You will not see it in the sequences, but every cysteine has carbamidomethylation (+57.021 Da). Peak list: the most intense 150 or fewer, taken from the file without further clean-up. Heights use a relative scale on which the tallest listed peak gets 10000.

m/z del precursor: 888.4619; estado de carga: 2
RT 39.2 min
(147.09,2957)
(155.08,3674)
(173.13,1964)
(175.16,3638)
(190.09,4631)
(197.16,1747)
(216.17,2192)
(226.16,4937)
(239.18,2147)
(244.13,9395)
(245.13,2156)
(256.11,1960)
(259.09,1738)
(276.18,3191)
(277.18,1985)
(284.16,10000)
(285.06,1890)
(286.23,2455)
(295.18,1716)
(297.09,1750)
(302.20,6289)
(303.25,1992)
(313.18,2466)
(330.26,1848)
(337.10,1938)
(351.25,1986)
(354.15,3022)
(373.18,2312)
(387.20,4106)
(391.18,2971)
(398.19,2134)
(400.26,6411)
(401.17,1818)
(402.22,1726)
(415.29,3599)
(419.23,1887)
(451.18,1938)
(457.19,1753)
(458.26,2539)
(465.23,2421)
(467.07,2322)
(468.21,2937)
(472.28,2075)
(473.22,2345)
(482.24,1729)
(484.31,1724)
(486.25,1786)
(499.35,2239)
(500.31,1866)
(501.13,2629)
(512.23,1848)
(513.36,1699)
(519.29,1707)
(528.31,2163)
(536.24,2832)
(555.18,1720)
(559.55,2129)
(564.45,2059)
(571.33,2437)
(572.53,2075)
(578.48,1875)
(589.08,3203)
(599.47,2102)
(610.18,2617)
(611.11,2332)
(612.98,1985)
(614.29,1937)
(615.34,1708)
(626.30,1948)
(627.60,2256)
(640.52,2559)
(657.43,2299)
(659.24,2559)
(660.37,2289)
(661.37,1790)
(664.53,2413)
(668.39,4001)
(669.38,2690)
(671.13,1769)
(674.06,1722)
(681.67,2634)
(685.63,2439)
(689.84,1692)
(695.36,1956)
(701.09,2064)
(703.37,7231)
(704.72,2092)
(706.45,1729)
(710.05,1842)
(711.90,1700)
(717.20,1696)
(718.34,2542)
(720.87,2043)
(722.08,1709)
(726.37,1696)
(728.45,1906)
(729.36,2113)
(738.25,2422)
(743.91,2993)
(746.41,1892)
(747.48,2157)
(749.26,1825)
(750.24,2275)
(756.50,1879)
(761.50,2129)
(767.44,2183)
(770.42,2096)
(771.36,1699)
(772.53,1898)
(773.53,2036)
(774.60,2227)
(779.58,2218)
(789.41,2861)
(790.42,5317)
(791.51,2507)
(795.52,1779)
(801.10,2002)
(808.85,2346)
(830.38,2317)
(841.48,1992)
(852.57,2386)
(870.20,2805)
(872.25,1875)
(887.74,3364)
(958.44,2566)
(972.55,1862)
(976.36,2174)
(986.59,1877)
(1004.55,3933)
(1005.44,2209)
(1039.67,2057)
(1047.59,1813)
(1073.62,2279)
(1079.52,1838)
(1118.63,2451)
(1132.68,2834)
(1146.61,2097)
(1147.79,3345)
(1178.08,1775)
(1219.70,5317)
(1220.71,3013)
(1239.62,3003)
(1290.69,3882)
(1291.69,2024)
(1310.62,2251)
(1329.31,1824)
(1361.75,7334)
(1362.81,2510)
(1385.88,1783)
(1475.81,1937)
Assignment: ATEIAASKDVSPSQFPK
Match confidence: 99%
Theoretical neutral mass: 1774.9101 Da
Intensity explained: 29%
Backbone bonds with an ion: 13 of 16
Protein match: Nascent polypeptide-associated complex subunit alpha, muscle-specific form (Naca, P70670)
Species: Mus musculus
Stretches of unproven order: A1-T2, D9-V10, P12-S13
Matched peaks: y1 at 147.09 | b2-H2O at 155.08 | b2 at 173.13 | y2-H2O at 226.16 | y2 at 244.13 | b3-H2O at 284.16 | b3 at 302.20 | y3 at 391.18 | b4 at 415.29 | a5 at 458.26 | b5-H2O at 468.21 | b5 at 486.25 | y4 at 519.29 | b7-H2O at 626.30 | y6 at 703.37 | y7 at 790.42 | y7 iso1 at 791.51 | b10 at 986.59 | y9 at 1004.55 | y9 iso1 at 1005.44 | b11 at 1073.62 | y10 at 1132.68 | y11 at 1219.70 | y11 iso1 at 1220.71 | b13-H2O at 1239.62 | y12 at 1290.69 | y12 iso1 at 1291.69 | y13 at 1361.75 | y13 iso1 at 1362.81

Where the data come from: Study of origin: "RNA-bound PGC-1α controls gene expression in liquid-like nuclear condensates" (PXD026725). The specimen is from Mus musculus. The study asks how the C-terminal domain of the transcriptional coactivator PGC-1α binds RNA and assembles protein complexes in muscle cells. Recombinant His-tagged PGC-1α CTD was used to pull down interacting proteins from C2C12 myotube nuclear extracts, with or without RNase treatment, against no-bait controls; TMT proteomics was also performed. The peptides result from digestion with trypsin. Expect fragment mass errors of up to 0.5 m/z.